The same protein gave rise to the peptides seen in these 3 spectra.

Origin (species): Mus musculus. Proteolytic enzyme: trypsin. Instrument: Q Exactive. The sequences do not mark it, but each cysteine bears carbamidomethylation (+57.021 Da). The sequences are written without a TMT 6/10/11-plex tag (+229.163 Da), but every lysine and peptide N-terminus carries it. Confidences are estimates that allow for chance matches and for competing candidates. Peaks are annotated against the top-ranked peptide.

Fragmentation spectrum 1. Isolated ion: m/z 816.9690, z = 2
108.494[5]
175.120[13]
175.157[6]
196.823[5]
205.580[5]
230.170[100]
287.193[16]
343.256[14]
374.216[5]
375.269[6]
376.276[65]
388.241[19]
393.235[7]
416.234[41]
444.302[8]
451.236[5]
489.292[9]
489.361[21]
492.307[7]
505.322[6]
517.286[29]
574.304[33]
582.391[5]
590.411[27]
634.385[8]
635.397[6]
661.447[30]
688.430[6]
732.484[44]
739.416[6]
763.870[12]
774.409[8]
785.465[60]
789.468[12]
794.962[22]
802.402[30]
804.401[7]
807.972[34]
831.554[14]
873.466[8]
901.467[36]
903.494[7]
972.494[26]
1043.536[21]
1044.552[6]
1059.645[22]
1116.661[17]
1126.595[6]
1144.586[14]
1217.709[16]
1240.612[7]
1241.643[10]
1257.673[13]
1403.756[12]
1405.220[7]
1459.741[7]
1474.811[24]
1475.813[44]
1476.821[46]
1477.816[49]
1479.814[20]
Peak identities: 376.276 y1, 489.361 y2, 590.411 y3, 661.447 y4, 732.484 y5, 831.554 y6, 1059.645 y8, 1116.661 y9, 1217.709 y10, 287.193 b1, 416.234 b2, 517.286 b3, 574.304 b4, 802.402 b6, 901.467 b7, 972.494 b8, 1043.536 b9, 1144.586 b10, 1257.673 b11, 1126.595 b10-H2O, 388.241 a2, 489.292 a3, 873.466 a7, 807.972 precursor-H2O(2+), 230.170 tag ion
Ranked matches: {"GETGPMVAATLK": "very strong"}

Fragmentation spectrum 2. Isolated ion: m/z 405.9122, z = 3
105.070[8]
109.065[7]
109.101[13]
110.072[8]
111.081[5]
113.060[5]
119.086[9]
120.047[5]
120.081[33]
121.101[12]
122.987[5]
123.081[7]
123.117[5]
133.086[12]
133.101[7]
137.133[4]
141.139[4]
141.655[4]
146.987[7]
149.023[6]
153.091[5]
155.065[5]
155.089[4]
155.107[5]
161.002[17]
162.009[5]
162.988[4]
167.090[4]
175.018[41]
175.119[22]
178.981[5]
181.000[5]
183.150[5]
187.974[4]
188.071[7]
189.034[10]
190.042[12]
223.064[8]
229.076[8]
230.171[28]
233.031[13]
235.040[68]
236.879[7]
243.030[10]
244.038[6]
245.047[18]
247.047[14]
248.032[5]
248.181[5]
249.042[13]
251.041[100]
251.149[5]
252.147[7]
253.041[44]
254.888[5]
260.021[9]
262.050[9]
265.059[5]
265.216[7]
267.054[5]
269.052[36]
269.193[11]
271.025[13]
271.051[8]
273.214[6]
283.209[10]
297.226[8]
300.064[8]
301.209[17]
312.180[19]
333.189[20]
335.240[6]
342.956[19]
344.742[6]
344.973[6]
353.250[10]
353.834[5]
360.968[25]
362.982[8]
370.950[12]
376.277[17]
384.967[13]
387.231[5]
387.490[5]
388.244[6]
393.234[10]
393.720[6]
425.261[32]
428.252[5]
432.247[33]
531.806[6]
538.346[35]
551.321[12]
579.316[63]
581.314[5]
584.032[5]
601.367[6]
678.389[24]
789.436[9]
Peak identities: 175.119 y1, 312.180 y2, 425.261 y3, 538.346 y4, 301.209 b1, 432.247 b2, 579.316 b3, 678.389 b4, 273.214 a1, 551.321 a3, 110.072 Imm-H, 120.081 Imm-F, 230.171 tag ion
Ranked matches: {"AMFVLLHR": "very strong"}

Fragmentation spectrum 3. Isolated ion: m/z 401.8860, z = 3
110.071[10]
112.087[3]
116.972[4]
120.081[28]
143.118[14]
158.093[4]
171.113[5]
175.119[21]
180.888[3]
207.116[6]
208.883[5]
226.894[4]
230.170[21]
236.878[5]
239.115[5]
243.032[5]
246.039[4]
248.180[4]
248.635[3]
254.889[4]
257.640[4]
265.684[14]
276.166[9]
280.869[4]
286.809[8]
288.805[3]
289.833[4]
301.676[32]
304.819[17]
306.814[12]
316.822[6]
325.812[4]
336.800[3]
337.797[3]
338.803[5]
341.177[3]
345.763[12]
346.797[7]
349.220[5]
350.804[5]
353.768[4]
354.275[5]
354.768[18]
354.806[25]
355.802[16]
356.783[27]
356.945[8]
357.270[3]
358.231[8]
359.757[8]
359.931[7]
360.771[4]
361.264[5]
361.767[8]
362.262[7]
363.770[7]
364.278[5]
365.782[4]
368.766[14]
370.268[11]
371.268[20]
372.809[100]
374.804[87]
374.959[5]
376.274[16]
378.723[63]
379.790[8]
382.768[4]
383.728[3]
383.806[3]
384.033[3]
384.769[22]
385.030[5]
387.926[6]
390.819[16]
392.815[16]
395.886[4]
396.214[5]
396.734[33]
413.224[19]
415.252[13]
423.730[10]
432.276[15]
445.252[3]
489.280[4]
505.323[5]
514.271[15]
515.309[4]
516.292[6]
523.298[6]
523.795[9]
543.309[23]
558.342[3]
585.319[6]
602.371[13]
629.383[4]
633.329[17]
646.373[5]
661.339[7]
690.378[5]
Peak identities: 175.119 y1, 276.166 y2, 413.224 y3, 207.116 y3(2+), 514.271 y4, 257.640 y4(2+), 661.339 y5, 358.231 b1, 415.252 b2, 543.309 b3, 690.378 b4, 158.093 y1-NH3, 248.635 y4-H2O(2+), 515.309 a3, 395.886 precursor-H2O(3+), 396.214 precursor-NH3(3+), 110.071 Imm-H, 112.087 Imm-R-NH3, 120.081 Imm-F, 230.170 tag ion
Ranked matches: {"QGQFTHTR": "very strong"}

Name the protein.
Ryanodine receptor 2 (Ryr2, E9Q401).